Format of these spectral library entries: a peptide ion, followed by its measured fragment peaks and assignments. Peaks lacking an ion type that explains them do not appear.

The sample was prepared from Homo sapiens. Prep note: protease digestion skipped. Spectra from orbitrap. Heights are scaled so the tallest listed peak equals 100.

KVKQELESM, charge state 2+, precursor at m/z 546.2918
84.045 19 imm. E-H2O
84.081 92 imm. K-NH3
86.097 73 imm. L/I
101.071 11 imm. Q
101.107 8 a1
102.055 32 imm. E
104.053 21 imm. M
150.058 92 y1
219.080 6 y2-H2O
228.170 8 b2
237.090 100 y2
348.125 7 y3-H2O
371.192 5 internal QEL
466.317 5 b4-H2O
499.291 7 internal KQEL
613.372 6 b5
726.453 21 b6
838.472 7 b7-NH3
855.498 52 b7
864.403 10 y7
942.522 36 b8
963.475 5 y8
Confidence: 99%

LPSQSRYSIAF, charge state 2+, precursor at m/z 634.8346
101.071 12 imm. Q
120.081 68 imm. F
136.076 100 imm. Y
157.096 3 internal PS-CO
157.133 3 internal IA-CO
166.086 41 y1
183.149 13 a2
185.092 7 internal PS
185.129 5 internal IA
211.144 10 b2
237.122 22 y2
451.232 5 b8-H2O(2+)
843.436 6 y7
891.462 16 a8
919.466 60 b8
971.493 5 y8
1004.549 18 a9
1032.556 6 b9
1058.522 65 y9
1155.570 48 y10
Confidence: 99%

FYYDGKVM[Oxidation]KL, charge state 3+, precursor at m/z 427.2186
120.081 81 imm. F
132.102 10 y1
136.076 100 imm. Y
186.124 3 internal GK
247.110 2 internal VM[Oxidation]
251.102 3 internal YD-CO
260.196 4 y2
276.138 3 internal M[Oxidation]K
279.098 4 internal YD
283.144 23 a2
299.139 14 internal YY-CO
311.138 2 b2
327.136 2 internal YY
346.211 5 y6(2+)
400.219 2 internal DGKV
403.727 3 y7(2+)
407.230 4 y3
485.258 8 y8(2+)
506.301 3 y4
566.789 2 y9(2+)
627.418 5 y6-CH4SO
691.417 8 y6
742.442 7 y7-CH4SO
806.442 13 y7
951.498 3 y8-H2O
969.511 2 y8
1279.635 19 precursor
Confidence: 99%

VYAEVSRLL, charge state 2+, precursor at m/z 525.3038
86.097 28 imm. L/I
132.102 2 y1
136.075 56 imm. Y
173.092 2 internal AE-CO
201.087 3 internal AE
207.113 5 internal YA-CO
235.108 3 internal YA
235.144 52 a2
263.139 22 b2
334.176 3 b3
364.147 2 internal YAE
463.221 1 b4
488.318 12 y4
587.386 24 y5
698.415 1 y6-H2O
716.429 28 y6
769.456 1 y7-H2O
787.470 100 y7
950.531 17 y8
Confidence: 99%